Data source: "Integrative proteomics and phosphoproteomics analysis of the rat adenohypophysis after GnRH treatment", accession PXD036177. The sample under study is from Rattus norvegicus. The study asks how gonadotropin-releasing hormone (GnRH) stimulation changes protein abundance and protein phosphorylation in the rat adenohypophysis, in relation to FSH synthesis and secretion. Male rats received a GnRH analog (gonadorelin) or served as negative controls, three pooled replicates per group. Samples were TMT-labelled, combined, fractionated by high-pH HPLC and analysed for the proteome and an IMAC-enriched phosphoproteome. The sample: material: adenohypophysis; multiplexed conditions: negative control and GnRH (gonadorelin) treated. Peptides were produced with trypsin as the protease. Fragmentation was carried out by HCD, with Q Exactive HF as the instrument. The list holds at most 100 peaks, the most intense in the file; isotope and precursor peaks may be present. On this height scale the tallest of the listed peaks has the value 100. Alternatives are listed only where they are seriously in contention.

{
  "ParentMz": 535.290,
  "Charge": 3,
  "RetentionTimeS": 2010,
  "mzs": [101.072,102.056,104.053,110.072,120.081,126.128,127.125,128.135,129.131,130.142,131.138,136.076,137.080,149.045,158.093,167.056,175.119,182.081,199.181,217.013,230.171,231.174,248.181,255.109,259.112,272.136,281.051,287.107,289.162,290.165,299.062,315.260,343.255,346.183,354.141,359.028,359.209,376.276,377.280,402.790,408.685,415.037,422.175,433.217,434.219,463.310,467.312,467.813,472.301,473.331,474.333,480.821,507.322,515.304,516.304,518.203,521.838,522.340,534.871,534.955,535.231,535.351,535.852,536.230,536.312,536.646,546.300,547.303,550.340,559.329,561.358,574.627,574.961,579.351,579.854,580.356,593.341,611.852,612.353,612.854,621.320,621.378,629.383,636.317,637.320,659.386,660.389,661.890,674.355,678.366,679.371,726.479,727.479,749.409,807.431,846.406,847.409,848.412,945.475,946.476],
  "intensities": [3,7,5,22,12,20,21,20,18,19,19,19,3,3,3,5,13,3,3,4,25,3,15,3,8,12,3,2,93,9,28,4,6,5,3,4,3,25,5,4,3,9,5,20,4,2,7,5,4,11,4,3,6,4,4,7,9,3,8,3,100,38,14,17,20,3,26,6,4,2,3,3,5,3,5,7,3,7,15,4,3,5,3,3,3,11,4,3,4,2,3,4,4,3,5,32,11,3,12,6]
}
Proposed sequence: (tmt)-EISDGDVIISGNR [99%]
Modifications: a TMT 6/10/11-plex tag on the N-terminus; Chemical formula: C64[13C]4H115N18[15N]O25; Calculated mass: 1602.8416 Da; Bond coverage: 11 of 12; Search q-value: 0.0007; Protein match: Receptor protein-tyrosine kinase (Egfr, A0ABK0LZB0); Measured neutral mass: 1602.848 Da
Ion assignments: 175.119 y1, 289.162 y2, 346.183 y3, 433.217 y4, 546.300 y5, 659.386 y6, 359.209 b1, 472.301 b2, 559.329 b3, 674.355 b4, 846.406 b6, 945.475 b7, 158.093 y1-17, 272.136 y2-17, 102.056 E immonium, 230.171 tag ion, 126.128 tag reporter, 127.125 tag reporter, 128.135 tag reporter, 129.131 tag reporter, 130.142 tag reporter, 131.138 tag reporter, 231.174 tag ion iso1, 290.165 y2 iso1, 434.219 y4 iso1, 547.303 y5 iso1, 660.389 y6 iso1, 847.409 b6 iso1, 848.412 b6 iso2, 946.476 b7 iso1